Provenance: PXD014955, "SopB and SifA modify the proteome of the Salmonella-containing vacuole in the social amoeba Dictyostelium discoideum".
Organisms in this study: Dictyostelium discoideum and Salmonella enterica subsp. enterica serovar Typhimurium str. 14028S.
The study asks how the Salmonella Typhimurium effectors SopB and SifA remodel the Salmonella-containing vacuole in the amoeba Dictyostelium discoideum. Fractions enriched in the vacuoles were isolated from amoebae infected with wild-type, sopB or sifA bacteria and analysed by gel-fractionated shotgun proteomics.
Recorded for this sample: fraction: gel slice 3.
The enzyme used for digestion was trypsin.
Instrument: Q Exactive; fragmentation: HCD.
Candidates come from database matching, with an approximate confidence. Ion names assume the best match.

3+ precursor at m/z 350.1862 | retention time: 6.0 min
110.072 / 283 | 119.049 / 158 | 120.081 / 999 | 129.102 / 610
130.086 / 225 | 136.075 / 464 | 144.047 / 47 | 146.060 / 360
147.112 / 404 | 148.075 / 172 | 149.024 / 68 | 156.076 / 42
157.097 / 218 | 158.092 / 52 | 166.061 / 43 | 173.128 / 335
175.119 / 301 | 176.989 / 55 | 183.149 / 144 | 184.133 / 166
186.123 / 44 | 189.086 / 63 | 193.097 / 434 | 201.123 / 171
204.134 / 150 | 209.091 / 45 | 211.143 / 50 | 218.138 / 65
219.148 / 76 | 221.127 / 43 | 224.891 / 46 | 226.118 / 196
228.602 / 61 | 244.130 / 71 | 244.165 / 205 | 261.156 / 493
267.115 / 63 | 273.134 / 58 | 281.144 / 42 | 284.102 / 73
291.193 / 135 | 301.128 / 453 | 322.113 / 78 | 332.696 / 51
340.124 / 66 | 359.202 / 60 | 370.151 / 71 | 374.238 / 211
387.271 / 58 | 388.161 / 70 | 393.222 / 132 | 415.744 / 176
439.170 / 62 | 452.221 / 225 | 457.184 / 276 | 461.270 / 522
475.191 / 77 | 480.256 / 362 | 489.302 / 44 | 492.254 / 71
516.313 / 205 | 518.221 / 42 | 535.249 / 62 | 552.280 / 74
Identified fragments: 147.112 (y1), 261.156 (y2), 374.238 (y3), 461.270 (y4), 301.128 (b2), 388.161 (b3), 475.191 (b4), 129.102 (y1-18), 130.086 (y1-17), 244.130 (y2-17), 370.151 (b3-18), 457.184 (b4-18), 273.134 (a2), 110.072 (imm. H), 136.075 (imm. Y)
Ranked matches:
1) YHSSLSLNK - 99%
Molecular formula: C46H73N13O15 | Error: +1.8 ppm | Share of listed intensity explained: 38% | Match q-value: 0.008 | Source protein: S5 DRBM domain-containing protein (DDB_G0293090, Q54CA5) | Protein's organism: Dictyostelium discoideum | Order not shown by the fragments: Y1-H2